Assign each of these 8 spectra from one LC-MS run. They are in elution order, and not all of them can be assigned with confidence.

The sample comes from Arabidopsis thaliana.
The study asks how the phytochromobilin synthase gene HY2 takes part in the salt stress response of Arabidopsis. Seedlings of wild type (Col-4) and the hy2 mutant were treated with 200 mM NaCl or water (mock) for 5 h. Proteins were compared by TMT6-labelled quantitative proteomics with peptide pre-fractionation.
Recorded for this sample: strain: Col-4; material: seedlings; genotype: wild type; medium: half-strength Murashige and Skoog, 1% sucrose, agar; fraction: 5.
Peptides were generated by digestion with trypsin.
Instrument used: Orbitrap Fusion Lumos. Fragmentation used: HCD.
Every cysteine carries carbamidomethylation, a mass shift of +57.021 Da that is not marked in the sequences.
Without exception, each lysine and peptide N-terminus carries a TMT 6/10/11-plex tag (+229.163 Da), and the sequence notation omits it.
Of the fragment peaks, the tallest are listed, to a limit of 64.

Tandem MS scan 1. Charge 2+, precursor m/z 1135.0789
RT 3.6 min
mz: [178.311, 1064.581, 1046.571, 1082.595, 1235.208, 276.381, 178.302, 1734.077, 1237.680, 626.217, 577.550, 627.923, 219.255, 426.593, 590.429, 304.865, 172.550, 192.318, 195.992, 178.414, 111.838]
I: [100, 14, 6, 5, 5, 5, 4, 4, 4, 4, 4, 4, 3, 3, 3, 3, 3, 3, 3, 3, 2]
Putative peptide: no confident match

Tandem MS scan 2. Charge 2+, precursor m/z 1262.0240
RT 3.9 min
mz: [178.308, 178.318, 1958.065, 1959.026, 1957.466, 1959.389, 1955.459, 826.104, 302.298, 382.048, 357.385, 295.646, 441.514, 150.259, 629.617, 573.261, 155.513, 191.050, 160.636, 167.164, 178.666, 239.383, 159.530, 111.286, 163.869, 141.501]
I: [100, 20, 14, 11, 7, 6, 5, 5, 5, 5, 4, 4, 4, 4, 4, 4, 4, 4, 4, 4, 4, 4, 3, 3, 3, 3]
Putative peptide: unidentified

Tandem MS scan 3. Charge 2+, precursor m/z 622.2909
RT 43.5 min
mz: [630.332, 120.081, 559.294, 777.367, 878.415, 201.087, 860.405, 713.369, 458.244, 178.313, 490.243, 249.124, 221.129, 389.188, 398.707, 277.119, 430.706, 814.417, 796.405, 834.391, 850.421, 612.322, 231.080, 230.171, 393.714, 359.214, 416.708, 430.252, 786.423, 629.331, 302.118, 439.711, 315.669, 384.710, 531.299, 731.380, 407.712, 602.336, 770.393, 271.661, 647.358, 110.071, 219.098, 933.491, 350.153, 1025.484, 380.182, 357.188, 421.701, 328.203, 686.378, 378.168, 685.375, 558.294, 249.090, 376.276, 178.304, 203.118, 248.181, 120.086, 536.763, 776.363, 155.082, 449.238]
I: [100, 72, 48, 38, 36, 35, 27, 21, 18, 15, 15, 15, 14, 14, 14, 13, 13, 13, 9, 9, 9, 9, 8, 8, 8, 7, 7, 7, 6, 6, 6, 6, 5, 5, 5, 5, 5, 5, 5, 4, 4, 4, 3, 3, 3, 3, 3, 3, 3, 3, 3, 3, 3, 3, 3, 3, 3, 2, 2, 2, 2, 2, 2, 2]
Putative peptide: EAEAM[Oxidation]TFEA
Match confidence: probable
Fragment annotation:
120.081	immonium F
201.087	y2-H2O
219.098	y2
221.129	int TF-CO
230.171	intact tag
231.080	int M[Oxidation]T-H2O
249.090	int M[Oxidation]T
249.124	int TF
277.119	int FE
359.214	b1
378.168	int TFE
430.252	b2
531.299	a3
559.294	b3
602.336	a4
612.322	b4-H2O
630.332	b4
713.369	b5-CH4SO
777.367	b5
814.417	b6-CH4SO
850.421	a6
860.405	b6-H2O
878.415	b6
1025.484	b7

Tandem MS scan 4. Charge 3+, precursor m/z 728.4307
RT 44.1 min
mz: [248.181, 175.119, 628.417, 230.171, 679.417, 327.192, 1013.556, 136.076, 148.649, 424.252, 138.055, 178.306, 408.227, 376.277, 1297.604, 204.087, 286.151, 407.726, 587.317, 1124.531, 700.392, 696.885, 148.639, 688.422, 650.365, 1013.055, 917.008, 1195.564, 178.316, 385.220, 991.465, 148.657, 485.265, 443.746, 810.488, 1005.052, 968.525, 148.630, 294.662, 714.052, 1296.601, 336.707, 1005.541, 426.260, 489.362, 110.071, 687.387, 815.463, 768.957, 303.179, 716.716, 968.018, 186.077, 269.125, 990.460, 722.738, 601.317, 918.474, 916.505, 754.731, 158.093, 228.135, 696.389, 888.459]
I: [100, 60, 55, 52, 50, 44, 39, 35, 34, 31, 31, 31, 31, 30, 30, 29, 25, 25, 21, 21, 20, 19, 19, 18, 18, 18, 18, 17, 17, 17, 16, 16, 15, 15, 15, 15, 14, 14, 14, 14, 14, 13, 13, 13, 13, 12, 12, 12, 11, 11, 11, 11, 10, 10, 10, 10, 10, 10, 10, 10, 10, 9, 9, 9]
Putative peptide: unknown

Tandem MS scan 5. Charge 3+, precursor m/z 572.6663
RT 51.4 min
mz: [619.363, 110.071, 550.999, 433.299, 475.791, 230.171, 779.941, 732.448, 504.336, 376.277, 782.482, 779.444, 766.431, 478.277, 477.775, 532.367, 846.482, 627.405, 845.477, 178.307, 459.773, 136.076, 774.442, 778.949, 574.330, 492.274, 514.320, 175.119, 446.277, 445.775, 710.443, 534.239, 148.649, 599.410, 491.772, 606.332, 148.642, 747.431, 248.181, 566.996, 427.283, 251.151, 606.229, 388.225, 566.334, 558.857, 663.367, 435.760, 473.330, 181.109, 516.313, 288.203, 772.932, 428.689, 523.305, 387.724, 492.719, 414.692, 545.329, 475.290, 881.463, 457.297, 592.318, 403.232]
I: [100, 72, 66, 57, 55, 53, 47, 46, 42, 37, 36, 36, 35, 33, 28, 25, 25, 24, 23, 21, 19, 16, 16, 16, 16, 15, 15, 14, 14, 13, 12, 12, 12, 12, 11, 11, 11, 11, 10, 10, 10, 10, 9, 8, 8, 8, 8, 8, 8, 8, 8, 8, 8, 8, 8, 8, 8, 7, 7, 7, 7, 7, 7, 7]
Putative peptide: none found
Some peaks fit a peptide that may have been co-isolated: NIGIM[Oxidation]AHIDAGK, 3+, precursor 572.00. Ions: y1 376.277, y2 433.299, b2 457.297, y3 504.336, b3 514.320, y4 619.363, b4 627.405, y5 732.448, b5 774.442, b6 845.477

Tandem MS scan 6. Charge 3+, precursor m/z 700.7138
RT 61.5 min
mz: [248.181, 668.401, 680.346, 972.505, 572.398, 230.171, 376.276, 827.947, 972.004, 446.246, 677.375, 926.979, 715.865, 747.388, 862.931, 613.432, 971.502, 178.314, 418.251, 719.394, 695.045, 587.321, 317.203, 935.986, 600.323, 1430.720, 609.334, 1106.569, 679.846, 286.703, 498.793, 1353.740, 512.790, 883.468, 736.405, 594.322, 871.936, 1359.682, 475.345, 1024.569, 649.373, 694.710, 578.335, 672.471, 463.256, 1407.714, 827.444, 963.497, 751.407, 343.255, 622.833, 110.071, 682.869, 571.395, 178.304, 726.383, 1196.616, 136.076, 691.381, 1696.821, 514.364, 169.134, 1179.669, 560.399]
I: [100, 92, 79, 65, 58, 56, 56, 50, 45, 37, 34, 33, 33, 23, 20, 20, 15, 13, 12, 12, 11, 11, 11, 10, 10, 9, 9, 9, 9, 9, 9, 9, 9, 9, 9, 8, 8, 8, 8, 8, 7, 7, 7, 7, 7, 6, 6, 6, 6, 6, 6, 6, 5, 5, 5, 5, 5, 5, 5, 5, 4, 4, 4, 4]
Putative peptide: unidentified

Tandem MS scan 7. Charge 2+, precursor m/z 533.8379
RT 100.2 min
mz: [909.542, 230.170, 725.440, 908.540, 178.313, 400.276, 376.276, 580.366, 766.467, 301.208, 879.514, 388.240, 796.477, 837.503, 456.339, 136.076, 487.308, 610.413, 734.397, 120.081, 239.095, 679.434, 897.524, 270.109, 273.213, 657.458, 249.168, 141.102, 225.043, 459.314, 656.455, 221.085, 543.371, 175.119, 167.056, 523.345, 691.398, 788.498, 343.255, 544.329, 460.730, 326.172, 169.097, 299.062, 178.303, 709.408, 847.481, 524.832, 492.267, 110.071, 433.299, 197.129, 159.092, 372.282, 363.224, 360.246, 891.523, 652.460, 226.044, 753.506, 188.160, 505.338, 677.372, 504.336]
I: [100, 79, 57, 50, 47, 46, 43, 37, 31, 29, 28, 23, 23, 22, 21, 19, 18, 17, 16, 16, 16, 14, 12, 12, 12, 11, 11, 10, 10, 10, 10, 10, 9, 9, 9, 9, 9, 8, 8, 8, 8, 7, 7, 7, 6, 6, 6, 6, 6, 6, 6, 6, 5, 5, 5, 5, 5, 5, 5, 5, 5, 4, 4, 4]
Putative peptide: unknown

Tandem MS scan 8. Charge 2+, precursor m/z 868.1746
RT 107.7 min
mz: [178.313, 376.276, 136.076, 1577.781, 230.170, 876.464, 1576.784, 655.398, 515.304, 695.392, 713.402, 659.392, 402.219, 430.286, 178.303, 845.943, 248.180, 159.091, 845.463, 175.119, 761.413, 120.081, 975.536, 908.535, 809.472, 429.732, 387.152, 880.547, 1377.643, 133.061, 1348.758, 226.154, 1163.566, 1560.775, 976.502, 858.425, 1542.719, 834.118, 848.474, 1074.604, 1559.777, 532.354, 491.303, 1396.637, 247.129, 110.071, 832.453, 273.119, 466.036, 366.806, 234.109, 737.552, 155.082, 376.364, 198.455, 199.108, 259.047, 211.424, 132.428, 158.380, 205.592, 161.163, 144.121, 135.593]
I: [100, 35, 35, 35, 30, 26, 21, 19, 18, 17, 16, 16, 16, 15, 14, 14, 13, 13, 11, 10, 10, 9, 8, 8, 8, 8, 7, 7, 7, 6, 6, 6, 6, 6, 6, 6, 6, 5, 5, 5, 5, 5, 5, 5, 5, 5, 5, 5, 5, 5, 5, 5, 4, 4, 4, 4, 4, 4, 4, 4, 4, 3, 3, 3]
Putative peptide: no peptide assigned